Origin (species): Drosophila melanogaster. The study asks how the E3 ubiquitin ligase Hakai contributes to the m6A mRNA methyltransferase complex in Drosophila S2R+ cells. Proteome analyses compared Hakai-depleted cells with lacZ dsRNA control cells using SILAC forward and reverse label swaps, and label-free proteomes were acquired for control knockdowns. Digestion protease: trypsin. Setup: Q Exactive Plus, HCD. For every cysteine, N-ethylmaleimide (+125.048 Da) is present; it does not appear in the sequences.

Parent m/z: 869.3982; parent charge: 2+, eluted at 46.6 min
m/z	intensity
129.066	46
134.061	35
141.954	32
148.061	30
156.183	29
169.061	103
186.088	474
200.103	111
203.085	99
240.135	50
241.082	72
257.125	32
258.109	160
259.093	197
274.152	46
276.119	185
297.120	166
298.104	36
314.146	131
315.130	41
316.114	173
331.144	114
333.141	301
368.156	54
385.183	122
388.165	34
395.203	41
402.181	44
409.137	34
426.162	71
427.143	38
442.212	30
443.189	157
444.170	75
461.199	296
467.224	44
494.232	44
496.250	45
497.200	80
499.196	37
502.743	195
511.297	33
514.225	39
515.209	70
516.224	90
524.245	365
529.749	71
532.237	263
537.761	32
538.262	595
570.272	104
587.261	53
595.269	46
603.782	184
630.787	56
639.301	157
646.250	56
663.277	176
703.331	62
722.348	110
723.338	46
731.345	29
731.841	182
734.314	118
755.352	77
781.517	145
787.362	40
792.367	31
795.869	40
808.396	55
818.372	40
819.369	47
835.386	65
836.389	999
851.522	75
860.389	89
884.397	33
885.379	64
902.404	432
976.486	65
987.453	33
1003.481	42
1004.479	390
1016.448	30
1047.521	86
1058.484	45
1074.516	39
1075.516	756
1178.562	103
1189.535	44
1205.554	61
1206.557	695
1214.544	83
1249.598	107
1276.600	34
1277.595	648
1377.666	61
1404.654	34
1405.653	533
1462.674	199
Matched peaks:
y1 +E: 148.061
y2 +Q: 276.119
y3 +G: 333.141
y4 +Q: 461.199
y5 +A: 532.237
y6 +M: 663.277
y7 +A: 734.314
y9 +PA: 902.404
y10 +N: 1016.448
y12 +PT: 1214.544
b4: 395.203
b5 +E: 524.245
b7 +PT: 722.348
b8 +N: 836.389
b9^2+ +P: 467.224
b10 +A: 1004.479
b10^2+: 502.743
b11 +A: 1075.516
b11^2+: 538.262
b12 +M: 1206.557
b12^2+: 603.782
b13 +A: 1277.595
b13^2+: 639.301
b14 +Q: 1405.653
b14^2+: 703.331
b15 +G: 1462.674
b15^2+: 731.841
b16^2+ +Q: 795.869
y2-18: 258.109
y2-17: 259.093
y3-18: 315.130
y3-17: 316.114
y4-18: 443.189
y4-17: 444.170
y5-18: 514.225
y5-17: 515.209
y6-17: 646.250
y9-18: 884.397
y9-17: 885.379
b8-18: 818.372
b8-17: 819.369
b10-17: 987.453
b10-17^2+: 494.232
b11-17: 1058.484
b11-17^2+: 529.749
b12-17: 1189.535
b12-17^2+: 595.269
b13-17^2+: 630.787
b16-17^2+: 787.362
a5: 496.250
a8: 808.396
a10: 976.486
a11: 1047.521
a12: 1178.562
a13: 1249.598
a14: 1377.666
p-18^2+: 860.389
internal QG: 186.088
internal AQ: 200.103
internal AM: 203.085
internal PAA: 240.135
internal AQG: 257.125
internal QGQ: 314.146
internal MAQ: 331.144
internal AQGQ: 385.183
internal MAQG: 388.165
internal AMAQ: 402.181
internal PAAMA: 442.212
internal PAAMAQ: 570.272
Peptide call: R(+10.01)GGNEPTNPAAMAQGQE
Confidence: 99%
Mods: a heavy SILAC label on R1
Mass error: +2.5 ppm
Matched intensity: 87%
Backbone bonds with an ion: 12 of 16
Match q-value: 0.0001
Organism: Drosophila melanogaster
Precursor neutral mass: 1736.782 Da
Residues the ladder does not order: R1-N4, P6-T7